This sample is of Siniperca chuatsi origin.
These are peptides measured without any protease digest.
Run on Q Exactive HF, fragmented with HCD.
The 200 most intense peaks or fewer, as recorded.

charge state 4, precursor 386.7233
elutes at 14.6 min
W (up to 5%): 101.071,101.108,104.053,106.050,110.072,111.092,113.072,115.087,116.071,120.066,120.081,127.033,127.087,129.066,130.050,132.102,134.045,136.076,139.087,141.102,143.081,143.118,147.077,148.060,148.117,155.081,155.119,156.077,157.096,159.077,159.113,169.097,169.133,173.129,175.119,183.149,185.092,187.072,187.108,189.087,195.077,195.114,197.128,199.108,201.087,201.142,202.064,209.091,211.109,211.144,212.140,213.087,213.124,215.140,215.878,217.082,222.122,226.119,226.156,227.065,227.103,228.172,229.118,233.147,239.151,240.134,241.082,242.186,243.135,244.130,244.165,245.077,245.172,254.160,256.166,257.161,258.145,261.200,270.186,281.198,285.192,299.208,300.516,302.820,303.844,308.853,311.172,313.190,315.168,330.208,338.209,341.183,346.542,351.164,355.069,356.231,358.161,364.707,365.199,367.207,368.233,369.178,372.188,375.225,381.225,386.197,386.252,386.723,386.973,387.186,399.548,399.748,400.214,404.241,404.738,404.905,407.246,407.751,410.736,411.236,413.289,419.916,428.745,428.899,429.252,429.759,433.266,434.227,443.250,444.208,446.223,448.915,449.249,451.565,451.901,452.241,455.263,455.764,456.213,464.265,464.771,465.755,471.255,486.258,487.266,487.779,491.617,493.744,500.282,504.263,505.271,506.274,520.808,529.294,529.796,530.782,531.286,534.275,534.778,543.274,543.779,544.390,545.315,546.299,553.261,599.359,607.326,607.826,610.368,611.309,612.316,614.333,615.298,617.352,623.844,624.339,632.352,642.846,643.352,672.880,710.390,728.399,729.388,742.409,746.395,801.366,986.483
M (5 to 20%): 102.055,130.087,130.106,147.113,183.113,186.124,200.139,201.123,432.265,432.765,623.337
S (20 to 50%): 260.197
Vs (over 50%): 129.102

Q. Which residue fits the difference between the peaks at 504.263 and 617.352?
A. Gap 113.089: leucine or isoleucine (L/I), residue mass 113.084.

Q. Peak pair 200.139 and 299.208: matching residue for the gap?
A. Between the peaks lies a gap of 99.069, matching valine (V), for which the residue mass is 99.068.

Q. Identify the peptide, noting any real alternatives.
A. AKVGKADKEIEDLK
Confidence: 99%

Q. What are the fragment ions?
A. 101.108 is Imm-K | 102.055 is Imm-E | 129.102 is y1-H2O | 130.087 is y1-NH3 | 130.106 is y1-H2O isotope | 141.102 is b3-H2O^2+ | 147.113 is y1 | 148.117 is y1 isotope | 183.113 is b2-NH3 | 200.139 is b2 | 201.142 is b2 isotope | 242.186 is y2-H2O | 257.161 is internal-GKA | 260.197 is y2 | 261.200 is y2 isotope | 281.198 is b3-H2O | 285.192 is internal-KVG | 299.208 is b3 | 315.168 is internal-KAD | 356.231 is b4 | 358.161 is internal-IED | 372.188 is internal-GKAD | 375.225 is y3 | 386.723 is precursor^4+ | 386.973 is precursor^4+ isotope | 399.748 is b8^2+ | 413.289 is internal-KVGK | 428.745 is y7-H2O^2+ | 428.899 is b12^3+ | 444.208 is internal-ADKE | 448.915 is y12^3+ | 449.249 is y12^3+ isotope | 455.263 is b9-H2O^2+ | 455.764 is b9-H2O^2+ isotope | 464.265 is b9^2+ | 464.771 is b9^2+ isotope | 486.258 is y4-H2O | 487.266 is y4-H2O isotope | 491.617 is y13^3+ | 504.263 is y4 | 505.271 is y4 isotope | 520.808 is b10^2+ | 530.782 is y9^2+ | 531.286 is y9^2+ isotope | 614.333 is y11-H2O^2+ | 617.352 is y5 | 623.337 is y11^2+ | 623.844 is y11^2+ isotope | 642.846 is b12^2+ | 643.352 is b12^2+ isotope | 672.880 is y12^2+ | 728.399 is y13-NH3^2+ | 746.395 is y6

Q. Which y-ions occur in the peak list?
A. y1, y2, y3, y4, y5, y6, y9, y11, y12 and y13.